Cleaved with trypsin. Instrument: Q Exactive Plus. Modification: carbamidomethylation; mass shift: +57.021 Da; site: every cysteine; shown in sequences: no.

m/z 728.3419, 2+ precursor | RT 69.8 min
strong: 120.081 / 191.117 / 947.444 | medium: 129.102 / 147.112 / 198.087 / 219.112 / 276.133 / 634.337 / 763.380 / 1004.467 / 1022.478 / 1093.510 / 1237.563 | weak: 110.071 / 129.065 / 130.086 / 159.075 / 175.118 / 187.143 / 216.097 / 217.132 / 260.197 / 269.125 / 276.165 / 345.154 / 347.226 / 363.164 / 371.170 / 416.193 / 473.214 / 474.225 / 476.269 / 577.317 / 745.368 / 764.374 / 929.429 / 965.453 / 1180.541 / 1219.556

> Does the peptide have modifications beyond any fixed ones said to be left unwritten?
Yes. To be listed: oxidation on W7.

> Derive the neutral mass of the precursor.
1454.669 Da, found by subtracting 1.00728 from the m/z and multiplying the difference by 2.

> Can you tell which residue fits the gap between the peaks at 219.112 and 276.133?
The spacing of 57.021 matches glycine (G), whose residue mass is 57.021.

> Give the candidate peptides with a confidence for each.
1. FAGSAGW(ox)EGTESLK, probability 90%

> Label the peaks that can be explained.
  147.112 y1
  260.197 y2
  347.226 y3
  476.269 y4
  577.317 y5
  634.337 y6
  763.380 y7
  965.453 y8
  1022.478 y9
  1093.510 y10
  1180.541 y11
  1237.563 y12
  219.112 b2
  276.133 b3
  363.164 b4
  129.102 y1-H2O
  130.086 y1-NH3
  745.368 y7-H2O
  947.444 y8-H2O
  474.225 y8-H2O++
  1004.467 y9-H2O
  1219.556 y12-H2O
  345.154 b4-H2O
  416.193 b5-H2O
  473.214 b6-H2O
  191.117 a2
  129.065 internal AG
  159.075 internal SA
  198.087 internal AGS-H2O
  216.097 internal AGS
  120.081 F immonium